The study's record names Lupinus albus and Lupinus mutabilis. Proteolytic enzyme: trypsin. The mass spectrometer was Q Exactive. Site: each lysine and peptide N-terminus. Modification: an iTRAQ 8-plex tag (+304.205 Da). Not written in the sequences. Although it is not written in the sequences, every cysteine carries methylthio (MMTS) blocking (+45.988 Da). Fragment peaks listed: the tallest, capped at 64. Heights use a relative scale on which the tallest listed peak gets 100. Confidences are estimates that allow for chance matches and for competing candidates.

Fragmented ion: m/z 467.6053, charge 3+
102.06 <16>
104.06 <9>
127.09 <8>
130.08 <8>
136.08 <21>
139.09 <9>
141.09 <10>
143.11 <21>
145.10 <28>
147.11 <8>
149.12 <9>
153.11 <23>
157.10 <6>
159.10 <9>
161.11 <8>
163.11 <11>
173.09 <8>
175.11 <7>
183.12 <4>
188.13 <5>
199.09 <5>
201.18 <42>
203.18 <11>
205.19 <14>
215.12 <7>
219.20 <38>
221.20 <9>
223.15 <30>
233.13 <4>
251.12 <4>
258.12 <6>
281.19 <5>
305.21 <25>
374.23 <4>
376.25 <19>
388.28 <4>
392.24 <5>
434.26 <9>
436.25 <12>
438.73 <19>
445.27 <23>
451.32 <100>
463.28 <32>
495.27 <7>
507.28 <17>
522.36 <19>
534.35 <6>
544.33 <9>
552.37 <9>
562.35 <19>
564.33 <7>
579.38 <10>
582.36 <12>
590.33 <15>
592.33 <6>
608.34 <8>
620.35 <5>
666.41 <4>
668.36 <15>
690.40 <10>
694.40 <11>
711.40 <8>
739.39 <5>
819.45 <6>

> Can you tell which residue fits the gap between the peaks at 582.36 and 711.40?
The match is glutamate (E): gap 129.04, residue mass 129.04.

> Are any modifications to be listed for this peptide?
No modification to report.

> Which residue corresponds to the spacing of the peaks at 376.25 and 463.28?
The distance between the peaks is 87.03, which fits the residue mass of serine (S), 87.03.

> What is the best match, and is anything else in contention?
ASVQEMK (0.99)

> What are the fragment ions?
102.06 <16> [unassigned]
104.06 <9> [unassigned]
127.09 <8> [unassigned]
130.08 <8> [unassigned]
136.08 <21> [unassigned]
139.09 <9> [unassigned]
141.09 <10> [unassigned]
143.11 <21> [unassigned]
145.10 <28> [unassigned]
147.11 <8> [unassigned]
149.12 <9> [unassigned]
153.11 <23> [unassigned]
157.10 <6> [unassigned]
159.10 <9> [unassigned]
161.11 <8> [unassigned]
163.11 <11> [unassigned]
173.09 <8> [unassigned]
175.11 <7> [unassigned]
183.12 <4> [unassigned]
188.13 <5> [unassigned]
199.09 <5> [unassigned]
201.18 <42> [unassigned]
203.18 <11> [unassigned]
205.19 <14> [unassigned]
215.12 <7> [unassigned]
219.20 <38> [unassigned]
221.20 <9> [unassigned]
223.15 <30> [unassigned]
233.13 <4> [unassigned]
251.12 <4> [unassigned]
258.12 <6> [unassigned]
281.19 <5> [unassigned]
305.21 <25> [whole tag]
374.23 <4> [unassigned]
376.25 <19> [b1]
388.28 <4> [unassigned]
392.24 <5> [unassigned]
434.26 <9> [unassigned]
436.25 <12> [unassigned]
438.73 <19> [unassigned]
445.27 <23> [b2-H2O]
451.32 <100> [y1]
463.28 <32> [b2]
495.27 <7> [unassigned]
507.28 <17> [unassigned]
522.36 <19> [unassigned]
534.35 <6> [unassigned]
544.33 <9> [unassigned]
552.37 <9> [unassigned]
562.35 <19> [b3]
564.33 <7> [unassigned]
579.38 <10> [unassigned]
582.36 <12> [y2]
590.33 <15> [unassigned]
592.33 <6> [unassigned]
608.34 <8> [unassigned]
620.35 <5> [unassigned]
666.41 <4> [unassigned]
668.36 <15> [unassigned]
690.40 <10> [b4]
694.40 <11> [unassigned]
711.40 <8> [y3]
739.39 <5> [unassigned]
819.45 <6> [b5]

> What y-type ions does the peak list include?
y1, y2 and y3.

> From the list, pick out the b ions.
b1, b2, b3, b4 and b5.

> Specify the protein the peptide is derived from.
Thylakoid lumenal 29 kDa protein, chloroplastic (Lalb_Chr17g0344281, A0A6A4P3D7, Lupinus albus), residues 248 to 254; the same sequence is also encoded elsewhere (other genes: 1).